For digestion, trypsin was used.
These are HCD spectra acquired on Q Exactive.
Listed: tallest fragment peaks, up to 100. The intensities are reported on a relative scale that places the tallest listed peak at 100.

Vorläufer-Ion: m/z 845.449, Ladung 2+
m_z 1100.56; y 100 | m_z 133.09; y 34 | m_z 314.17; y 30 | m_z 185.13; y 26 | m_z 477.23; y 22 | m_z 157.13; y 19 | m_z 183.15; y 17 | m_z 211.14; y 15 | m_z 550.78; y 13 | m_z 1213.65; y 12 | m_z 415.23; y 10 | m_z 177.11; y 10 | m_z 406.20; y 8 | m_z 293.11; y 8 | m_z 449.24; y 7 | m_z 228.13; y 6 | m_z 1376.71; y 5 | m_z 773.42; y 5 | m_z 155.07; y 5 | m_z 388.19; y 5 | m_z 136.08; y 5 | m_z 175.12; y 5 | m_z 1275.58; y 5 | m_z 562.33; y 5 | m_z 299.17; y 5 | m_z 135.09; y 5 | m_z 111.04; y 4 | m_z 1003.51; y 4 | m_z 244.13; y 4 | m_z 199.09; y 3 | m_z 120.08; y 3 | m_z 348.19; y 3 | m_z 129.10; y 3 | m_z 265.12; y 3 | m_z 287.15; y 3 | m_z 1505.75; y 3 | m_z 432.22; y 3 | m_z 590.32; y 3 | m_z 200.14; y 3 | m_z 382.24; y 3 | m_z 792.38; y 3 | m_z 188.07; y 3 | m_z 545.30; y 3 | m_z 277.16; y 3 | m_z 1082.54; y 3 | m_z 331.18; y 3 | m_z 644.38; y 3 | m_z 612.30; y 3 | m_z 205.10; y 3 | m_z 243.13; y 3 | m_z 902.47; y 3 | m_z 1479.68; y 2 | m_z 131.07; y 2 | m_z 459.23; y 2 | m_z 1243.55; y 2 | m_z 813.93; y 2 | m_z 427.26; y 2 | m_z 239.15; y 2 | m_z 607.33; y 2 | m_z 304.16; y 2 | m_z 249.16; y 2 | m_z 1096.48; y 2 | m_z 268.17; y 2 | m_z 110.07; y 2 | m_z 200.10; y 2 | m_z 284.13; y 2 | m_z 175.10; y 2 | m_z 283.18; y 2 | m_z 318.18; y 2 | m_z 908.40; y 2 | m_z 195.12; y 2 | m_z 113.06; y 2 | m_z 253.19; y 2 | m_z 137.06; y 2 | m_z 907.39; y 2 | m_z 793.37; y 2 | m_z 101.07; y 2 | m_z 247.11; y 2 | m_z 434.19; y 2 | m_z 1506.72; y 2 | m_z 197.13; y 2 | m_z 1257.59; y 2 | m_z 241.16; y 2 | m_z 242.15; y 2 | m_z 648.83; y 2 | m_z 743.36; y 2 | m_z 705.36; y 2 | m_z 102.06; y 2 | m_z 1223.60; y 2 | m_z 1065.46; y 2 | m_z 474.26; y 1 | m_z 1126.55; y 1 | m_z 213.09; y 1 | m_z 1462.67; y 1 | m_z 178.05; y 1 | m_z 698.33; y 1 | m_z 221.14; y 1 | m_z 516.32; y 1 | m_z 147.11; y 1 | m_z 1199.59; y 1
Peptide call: AIEYLPTEEQLVER 90%
Modified residues: none; Chemical formula: C75H120N18O26; Monoisotopic mass: 1688.8621 Da; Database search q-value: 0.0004; Observed mass: 1688.883 Da; Order not shown by the fragments: A1-I2, L11-V12
Peaks accounted for: {"175.12": "y1", "304.16": "y2", "516.32": "y4", "644.38": "y5", "773.42": "y6", "902.47": "y7", "1003.51": "y8", "1100.56": "y9", "550.78": "y9²⁺", "1213.65": "y10", "607.33": "y10²⁺", "1376.71": "y11", "1505.75": "y12", "185.13": "b2", "314.17": "b3", "477.23": "b4", "590.32": "b5", "1082.54": "y9-H2O", "459.23": "b4-H2O", "157.13": "a2", "449.24": "a4", "562.33": "a5", "183.15": "internal LP-CO", "211.14": "internal LP", "242.15": "internal QL", "249.16": "internal YL-CO", "265.12": "internal EY-CO", "277.16": "internal YL", "293.11": "internal EY", "388.19": "internal IEY-H2O", "406.20": "internal IEY", "698.33": "internal PTEEQL", "101.07": "imm(Q)", "102.06": "imm(E)", "136.08": "imm(Y)"}